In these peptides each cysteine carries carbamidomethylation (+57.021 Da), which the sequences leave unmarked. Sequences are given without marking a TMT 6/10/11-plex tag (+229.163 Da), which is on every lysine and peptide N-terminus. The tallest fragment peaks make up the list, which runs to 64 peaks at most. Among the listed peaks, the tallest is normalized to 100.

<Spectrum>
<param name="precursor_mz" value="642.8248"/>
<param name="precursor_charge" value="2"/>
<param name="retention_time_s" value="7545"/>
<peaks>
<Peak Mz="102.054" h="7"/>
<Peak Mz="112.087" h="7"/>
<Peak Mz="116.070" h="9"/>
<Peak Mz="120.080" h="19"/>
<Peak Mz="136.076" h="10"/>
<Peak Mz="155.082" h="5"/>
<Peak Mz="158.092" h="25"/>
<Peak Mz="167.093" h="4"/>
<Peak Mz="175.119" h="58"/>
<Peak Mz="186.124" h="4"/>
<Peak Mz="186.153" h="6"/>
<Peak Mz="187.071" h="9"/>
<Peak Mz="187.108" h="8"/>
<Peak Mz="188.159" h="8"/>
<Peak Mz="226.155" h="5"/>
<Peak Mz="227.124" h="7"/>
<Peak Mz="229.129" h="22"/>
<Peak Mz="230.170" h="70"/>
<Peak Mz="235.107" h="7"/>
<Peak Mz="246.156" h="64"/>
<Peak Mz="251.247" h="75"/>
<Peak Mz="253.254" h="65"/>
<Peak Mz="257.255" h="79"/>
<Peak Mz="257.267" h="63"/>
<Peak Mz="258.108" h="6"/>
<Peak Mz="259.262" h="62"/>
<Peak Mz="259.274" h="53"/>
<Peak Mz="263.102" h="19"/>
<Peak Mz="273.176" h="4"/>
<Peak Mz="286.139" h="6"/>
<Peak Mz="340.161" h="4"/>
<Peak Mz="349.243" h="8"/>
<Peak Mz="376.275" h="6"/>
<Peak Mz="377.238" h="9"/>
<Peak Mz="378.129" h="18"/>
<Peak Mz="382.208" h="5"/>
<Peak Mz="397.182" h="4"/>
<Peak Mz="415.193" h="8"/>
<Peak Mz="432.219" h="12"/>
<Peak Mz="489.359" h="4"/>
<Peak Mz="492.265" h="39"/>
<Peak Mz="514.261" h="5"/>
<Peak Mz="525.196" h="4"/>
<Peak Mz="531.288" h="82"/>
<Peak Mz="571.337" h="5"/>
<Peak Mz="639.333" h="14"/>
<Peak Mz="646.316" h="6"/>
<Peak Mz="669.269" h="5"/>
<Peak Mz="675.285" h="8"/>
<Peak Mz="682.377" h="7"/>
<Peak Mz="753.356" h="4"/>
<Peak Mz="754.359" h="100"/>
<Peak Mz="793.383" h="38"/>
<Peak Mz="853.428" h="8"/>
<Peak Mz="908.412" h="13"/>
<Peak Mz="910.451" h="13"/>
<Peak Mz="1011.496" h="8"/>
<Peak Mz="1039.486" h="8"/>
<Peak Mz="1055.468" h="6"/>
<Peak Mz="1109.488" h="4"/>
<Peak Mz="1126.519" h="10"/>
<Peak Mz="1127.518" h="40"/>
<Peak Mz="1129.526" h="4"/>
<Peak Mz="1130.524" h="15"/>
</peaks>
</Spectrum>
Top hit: FDFDVGEAR (99%)
Elemental formula: C55[13C]4H86N13[15N]O18
Calculated mass: 1283.6349 Da
Matched intensity: 54%
Backbone bonds with an ion: 8 of 8
Source protein: Elongation factor 2 (MGAL_10B026869, A0A8B6EYD8)
Protein positions: 623-631
Protein's organism: Mytilus galloprovincialis
Observed mass: 1283.635 Da
Residues the ladder does not order: none
Peaks accounted for: immonium E 102.054, immonium R-NH3 112.087, immonium F 120.080, y_1-NH3 158.092, y_1 175.119, int GE 187.071, y_2-NH3 229.129, tag ion 230.170, int DF-CO 235.107, y_2 246.156, int GEA 258.108, int DF 263.102, int VGE 286.139, a_1 349.243, b_1 377.238, int DFD 378.129, y_4-NH3 415.193, y_4 432.219, b_2 492.265, y_5-NH3 514.261, y_5 531.288, b_3 639.333, y_6 646.316, b_4 754.359, y_7 793.383, b_5 853.428, y_8 908.412, b_6 910.451, a_7 1011.496, b_7 1039.486

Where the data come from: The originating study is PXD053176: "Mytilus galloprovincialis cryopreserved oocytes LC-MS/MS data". Sample organism: Mytilus galloprovincialis. Recorded for this sample: material: oocytes; multiplexed conditions: seawater control, DMSO 1.5 M, ethylene glycol 1.5 M, each cryoprotectant with flash freezing or monitored slow freezing; fraction: 3. Digestion enzyme: trypsin. Which instrument? LTQ Orbitrap Elite.